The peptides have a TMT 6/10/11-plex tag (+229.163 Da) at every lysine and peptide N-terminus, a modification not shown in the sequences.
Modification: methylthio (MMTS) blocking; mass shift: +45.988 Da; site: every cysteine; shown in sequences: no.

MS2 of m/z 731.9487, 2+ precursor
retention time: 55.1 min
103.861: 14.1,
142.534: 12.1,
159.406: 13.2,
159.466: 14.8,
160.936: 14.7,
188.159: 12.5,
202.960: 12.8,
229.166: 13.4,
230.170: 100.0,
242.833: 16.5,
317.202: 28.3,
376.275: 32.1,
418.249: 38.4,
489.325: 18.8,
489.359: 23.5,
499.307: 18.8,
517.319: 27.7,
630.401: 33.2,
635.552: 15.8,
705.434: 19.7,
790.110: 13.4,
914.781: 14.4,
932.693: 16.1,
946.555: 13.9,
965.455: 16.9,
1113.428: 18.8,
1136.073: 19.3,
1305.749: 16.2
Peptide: STVLQSELK
Posterior probability: 0.99
Mods: only the fixed ones
Labelled peaks:
376.275 → y1 +K
489.359 → y2 +L
705.434 → y4 +SE
317.202 → b1 +S
418.249 → b2 +T
517.319 → b3 +V
630.401 → b4 +L
499.307 → b3-H2O
489.325 → a3
230.170 → tag ion

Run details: Organism(s): Oryctolagus cuniculus. Recorded for this sample: strain: New Zealand White; material: left ventricular myocardium; tmt channels: daunorubicin-treated and saline control, 3 animals each. The digesting enzyme was trypsin. Tandem mass spectra were obtained on Q Exactive by means of HCD fragmentation.